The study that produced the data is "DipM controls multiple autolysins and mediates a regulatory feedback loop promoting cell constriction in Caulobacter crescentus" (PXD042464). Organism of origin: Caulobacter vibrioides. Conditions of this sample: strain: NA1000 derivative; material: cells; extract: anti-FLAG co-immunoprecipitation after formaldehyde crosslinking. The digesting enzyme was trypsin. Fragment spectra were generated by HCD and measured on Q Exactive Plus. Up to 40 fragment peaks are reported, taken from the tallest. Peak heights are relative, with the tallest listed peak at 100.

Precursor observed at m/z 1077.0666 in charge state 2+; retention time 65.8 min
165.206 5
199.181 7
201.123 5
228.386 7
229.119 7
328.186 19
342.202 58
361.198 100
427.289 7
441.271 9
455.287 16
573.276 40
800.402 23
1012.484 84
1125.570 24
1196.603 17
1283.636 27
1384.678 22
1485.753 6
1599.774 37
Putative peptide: LIDLVNTTSALPDNIPDWR
Chance of being right: 99%
Alternatives: none close
PTMs: none | Chemical formula: C96H153N25O31 | Precursor error: +1.0 ppm | Intensity explained: 97% | Backbone bonds with an ion: 11 of 18 | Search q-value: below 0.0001 | Protein: Beta-lactamase (CCNA_00611, A0A0H3C672) | Precursor neutral mass: 2152.119 Da | Order not shown by the fragments: L1-D3, N6-T7, P12-D13, N14-I15, P16-D17, W18-R19
Assignments: a2 (199.181), internal-ID-CO (201.123), internal-ID (229.119), internal-DLV (328.186), b3 (342.202), y2 (361.198), a4 (427.289), internal-IDLV (441.271), b4 (455.287), y4 (573.276), y6 (800.402), y8 (1012.484), y9 (1125.570), y10 (1196.603), y11 (1283.636), y12 (1384.678), y14 (1599.774)